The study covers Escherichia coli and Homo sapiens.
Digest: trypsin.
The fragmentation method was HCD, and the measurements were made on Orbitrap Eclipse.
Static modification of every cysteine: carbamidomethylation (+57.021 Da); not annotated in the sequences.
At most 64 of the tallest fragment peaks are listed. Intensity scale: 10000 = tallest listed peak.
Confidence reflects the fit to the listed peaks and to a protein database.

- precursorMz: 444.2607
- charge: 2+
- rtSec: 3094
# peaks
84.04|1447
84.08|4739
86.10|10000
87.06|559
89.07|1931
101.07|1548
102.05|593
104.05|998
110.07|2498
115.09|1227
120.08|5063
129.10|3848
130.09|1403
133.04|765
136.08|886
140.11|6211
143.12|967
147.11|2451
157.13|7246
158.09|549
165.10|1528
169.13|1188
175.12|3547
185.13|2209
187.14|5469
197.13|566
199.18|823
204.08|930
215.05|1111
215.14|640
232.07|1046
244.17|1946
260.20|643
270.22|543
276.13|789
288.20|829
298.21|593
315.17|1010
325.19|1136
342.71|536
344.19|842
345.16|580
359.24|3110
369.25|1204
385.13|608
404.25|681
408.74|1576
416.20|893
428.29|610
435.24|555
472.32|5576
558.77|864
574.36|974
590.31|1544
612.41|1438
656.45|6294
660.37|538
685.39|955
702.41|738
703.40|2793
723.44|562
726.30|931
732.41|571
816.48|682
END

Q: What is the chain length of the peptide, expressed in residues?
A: It has 7 residues.

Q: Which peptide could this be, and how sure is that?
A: ACK(prop)LAIR
Confidence: strong, 90%

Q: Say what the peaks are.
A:
Imm-L/I 86.10
Imm-C(cam) 133.04
y1-NH3 158.09
y1 175.12
a2 204.08
b2 232.07
y2 288.20
int LAI 298.21
y3 359.24
int K(prop)LA 369.25
y6²⁺ 408.74
b3 416.20
y4 472.32
y5 656.45
y6 816.48